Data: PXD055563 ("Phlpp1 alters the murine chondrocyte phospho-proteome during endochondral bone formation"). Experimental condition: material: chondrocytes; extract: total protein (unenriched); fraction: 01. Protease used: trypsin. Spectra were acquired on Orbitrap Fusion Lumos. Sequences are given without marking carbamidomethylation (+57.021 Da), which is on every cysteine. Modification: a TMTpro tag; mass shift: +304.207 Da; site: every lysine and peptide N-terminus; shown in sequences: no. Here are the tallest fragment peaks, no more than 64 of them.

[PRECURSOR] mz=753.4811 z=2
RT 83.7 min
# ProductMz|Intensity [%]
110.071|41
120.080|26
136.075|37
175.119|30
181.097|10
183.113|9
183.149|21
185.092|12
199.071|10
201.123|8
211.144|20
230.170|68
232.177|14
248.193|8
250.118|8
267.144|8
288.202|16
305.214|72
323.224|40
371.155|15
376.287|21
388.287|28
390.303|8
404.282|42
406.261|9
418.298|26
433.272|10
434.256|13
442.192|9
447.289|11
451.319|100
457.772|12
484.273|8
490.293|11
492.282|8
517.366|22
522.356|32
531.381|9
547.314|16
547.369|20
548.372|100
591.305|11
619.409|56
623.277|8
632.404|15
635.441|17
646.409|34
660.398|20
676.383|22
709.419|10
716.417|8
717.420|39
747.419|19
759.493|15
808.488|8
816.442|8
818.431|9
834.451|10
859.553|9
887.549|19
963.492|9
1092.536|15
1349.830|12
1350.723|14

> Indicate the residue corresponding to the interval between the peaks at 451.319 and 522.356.
A residue mass of 71.037, that of alanine (A), matches the observed gap of 71.037.

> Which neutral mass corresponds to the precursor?
Evaluating 2 × (m/z − 1.00728) gives 1504.948 Da.

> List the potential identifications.
VLELQPAK
Estimated confidence: confident

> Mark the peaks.
whole tag (305.214); a(1) (376.287); b(1) (404.282); y(1) (451.319); internal-LELQ (484.273); b(2) (517.366); y(2) (522.356); y(3) (619.409); b(3) (646.409); b(4) (759.493); a(5) (859.553); b(5) (887.549)

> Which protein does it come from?
Pumilio homolog 3 (Pum3, Q8BKS9), residues 293 to 300 (shared; other genes: 1).